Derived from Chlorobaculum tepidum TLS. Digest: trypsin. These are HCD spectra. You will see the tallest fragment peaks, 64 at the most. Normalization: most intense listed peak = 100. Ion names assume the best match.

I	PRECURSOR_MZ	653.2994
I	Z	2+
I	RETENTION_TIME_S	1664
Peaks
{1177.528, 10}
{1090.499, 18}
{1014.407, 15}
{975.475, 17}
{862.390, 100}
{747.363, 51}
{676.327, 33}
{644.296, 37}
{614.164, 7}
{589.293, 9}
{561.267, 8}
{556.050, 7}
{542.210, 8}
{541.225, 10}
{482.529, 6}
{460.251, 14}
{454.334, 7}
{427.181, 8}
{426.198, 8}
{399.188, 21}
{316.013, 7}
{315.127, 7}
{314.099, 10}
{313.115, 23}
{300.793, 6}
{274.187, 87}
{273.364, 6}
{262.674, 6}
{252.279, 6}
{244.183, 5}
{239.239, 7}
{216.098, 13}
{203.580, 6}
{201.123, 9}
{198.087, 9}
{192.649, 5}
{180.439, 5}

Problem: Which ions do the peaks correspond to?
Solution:
| m/z | ion |
|---|---|
| 198.087 | b2-H2O |
| 216.098 | b2 |
| 274.187 | y2 |
| 313.115 | b3-H2O |
| 314.099 | b3-NH3 |
| 426.198 | b4-H2O |
| 427.181 | b4-NH3 |
| 460.251 | y4 |
| 541.225 | b5-H2O |
| 542.210 | b5-NH3 |
| 589.293 | y5 |
| 644.296 | p-H2O++ |
| 676.327 | y6 |
| 747.363 | y7 |
| 862.390 | y8 |
| 975.475 | y9 |
| 1014.407 | b10-H2O |
| 1090.499 | y10 |
| 1177.528 | y11 |

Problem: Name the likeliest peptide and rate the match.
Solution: QSDIDASEADVR
Confidence: 0.99

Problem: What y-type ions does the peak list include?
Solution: y2, y4, y5, y6, y7, y8, y9, y10 and y11.

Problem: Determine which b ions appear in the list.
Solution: b2.

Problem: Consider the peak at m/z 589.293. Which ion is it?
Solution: Identity of m/z 589.293: y5 - the last 5 residues (EADVR), charge 1+.

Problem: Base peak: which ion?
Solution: m/z 862.390 is labelled y8, which refers to the last 8 residues (DASEADVR), charge 1+.